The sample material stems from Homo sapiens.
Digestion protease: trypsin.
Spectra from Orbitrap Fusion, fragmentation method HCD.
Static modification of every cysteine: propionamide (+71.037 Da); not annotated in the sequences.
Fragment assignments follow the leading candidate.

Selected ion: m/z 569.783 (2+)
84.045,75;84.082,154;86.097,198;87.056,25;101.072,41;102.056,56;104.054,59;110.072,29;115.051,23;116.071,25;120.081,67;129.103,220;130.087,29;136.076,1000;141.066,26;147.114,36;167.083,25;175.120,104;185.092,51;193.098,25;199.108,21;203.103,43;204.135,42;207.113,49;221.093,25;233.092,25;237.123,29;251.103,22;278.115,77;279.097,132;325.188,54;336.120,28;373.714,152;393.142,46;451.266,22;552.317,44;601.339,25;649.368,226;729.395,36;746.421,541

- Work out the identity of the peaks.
  immonium L/I = 86.10 | a2 = 87.06 | b2 = 115.05 | immonium Y = 136.08 | y1 = 175.12 | int. GY-CO = 193.10 | int. PT = 199.11 | int. GY = 221.09 | int. YD-CO = 251.10 | b3 = 278.12 | int. YD = 279.10 | y5++ = 325.19 | int. GYD = 336.12 | y6++ = 373.71 | b4 = 393.14 | y3 = 451.27 | y4 = 552.32 | y5 = 649.37 | y6-NH3 = 729.40 | y6 = 746.42

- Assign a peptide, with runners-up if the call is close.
    GGYDPPTYIR | 99%

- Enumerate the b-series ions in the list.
  b2, b3 and b4.

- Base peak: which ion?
  The ion immonium Y accounts for m/z 136.076: the immonium ion of tyrosine.

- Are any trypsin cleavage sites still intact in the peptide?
  No site was missed.